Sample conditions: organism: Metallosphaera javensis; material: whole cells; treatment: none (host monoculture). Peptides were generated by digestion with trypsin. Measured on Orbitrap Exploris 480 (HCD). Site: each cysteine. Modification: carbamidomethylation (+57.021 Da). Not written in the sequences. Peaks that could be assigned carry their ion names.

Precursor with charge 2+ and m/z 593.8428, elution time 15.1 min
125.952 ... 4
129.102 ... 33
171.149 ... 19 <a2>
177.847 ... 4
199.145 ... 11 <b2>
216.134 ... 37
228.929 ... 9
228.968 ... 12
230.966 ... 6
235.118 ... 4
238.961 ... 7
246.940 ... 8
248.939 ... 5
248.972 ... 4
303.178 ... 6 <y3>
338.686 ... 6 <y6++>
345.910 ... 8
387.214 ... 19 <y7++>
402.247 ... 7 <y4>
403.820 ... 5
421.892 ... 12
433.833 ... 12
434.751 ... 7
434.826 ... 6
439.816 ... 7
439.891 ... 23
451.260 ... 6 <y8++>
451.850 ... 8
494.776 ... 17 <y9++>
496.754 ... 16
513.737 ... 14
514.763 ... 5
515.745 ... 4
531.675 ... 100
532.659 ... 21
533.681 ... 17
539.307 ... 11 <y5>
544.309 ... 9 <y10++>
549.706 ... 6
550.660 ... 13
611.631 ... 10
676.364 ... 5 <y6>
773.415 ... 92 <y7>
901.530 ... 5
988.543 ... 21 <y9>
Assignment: VVSKPHHVGAR (99%)
Calculated mass: 1185.6731 Da
Precursor error: -1.7 ppm
Matched intensity: 35%
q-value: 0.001
Observed mass: 1185.671 Da